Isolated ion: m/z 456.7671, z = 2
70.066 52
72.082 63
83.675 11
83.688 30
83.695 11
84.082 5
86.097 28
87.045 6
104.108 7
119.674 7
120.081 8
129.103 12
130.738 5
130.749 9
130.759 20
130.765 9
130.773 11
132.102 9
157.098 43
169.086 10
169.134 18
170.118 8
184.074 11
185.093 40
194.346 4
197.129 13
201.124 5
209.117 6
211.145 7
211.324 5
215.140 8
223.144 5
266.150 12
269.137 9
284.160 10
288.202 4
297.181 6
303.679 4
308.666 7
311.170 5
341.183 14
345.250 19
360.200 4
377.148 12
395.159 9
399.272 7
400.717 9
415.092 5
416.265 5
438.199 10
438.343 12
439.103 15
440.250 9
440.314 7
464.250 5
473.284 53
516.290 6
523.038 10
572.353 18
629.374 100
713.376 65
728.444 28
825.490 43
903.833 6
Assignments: 70.07 [immonium P], 72.08 [immonium V], 86.10 [immonium L/I], 132.10 [y1], 157.10 [a2], 169.13 [internal PV-CO], 185.09 [b2], 197.13 [internal PV], 266.15 [b3-H2O], 284.16 [b3], 288.20 [y2], 341.18 [b4], 416.27 [y3], 440.25 [b5], 473.28 [y4], 572.35 [y5], 629.37 [y6], 728.44 [y7], 825.49 [y8]
Rank 1: SPVGVGQRL (99%)
Modifications: none
Calculated monoisotopic mass: 911.5189 Da
Share of listed intensity explained: 55%
Bonds covered: 8 of 8
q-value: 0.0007
Taxon: Homo sapiens
Neutral mass: 911.520 Da
Residues whose order the peaks leave open: none

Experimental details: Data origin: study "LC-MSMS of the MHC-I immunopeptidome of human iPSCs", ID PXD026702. The sample was obtained from Homo sapiens. The study profiles MHC class I-presented peptides of human induced pluripotent stem cells to find pluripotency-associated peptides that could serve as shared tumor-specific antigens. Three iPSC lines were analysed either untreated or after interferon gamma treatment to raise MHC-I levels, each in two technical injections. Prep note: protease digestion skipped. Spectrometer: Q Exactive HF.